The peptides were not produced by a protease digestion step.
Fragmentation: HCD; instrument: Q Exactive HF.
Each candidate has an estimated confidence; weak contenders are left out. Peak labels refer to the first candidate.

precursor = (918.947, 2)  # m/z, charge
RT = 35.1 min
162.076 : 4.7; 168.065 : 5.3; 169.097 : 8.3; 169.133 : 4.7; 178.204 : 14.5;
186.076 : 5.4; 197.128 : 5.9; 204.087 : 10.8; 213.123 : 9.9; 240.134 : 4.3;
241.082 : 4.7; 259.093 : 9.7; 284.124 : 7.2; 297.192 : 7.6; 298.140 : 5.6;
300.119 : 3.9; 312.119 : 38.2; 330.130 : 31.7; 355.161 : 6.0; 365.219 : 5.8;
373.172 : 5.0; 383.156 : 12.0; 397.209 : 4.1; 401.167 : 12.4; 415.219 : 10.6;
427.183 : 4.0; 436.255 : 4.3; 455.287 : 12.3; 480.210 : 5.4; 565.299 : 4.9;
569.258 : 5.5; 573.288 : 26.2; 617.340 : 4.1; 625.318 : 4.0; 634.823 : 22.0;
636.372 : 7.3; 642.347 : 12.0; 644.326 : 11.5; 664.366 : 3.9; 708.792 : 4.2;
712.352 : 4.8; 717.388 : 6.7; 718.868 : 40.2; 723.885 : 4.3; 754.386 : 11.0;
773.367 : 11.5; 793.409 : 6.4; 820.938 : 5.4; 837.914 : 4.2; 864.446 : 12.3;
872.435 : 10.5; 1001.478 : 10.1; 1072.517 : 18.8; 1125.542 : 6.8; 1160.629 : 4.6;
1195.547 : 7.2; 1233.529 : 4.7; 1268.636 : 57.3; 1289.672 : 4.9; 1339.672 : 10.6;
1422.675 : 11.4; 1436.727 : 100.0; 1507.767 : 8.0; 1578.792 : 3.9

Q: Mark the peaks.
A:
y5+: 573.288
y6+: 644.326
y7+: 773.367
y8+: 872.435
y9+: 1001.478
y10+: 1072.517
y12+: 1268.636
y12++: 634.823
y13+: 1339.672
y14+: 1436.727
y14++: 718.868
y15+: 1507.767
y15++: 754.386
y16+: 1578.792
b2+: 259.093
b3+: 330.130
b4+: 401.167
b6+: 569.258
b2-H2O+: 241.082
b3-H2O+: 312.119
b4-H2O+: 383.156
b5-H2O+: 480.210
a4+: 373.172
int(AP): 169.097
int(PV-CO): 169.133
int(PV): 197.128
int(AAP): 240.134
int(APK): 297.192
int(EAP): 298.140
int(PAPV): 365.219
int(PVAE): 397.209
int(PAPVA): 436.255
int(PAPVAE): 565.299
int(PVAEVE): 625.318

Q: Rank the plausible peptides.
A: EEAAPAPVAEVEAPKAEE
Est. probability: 99%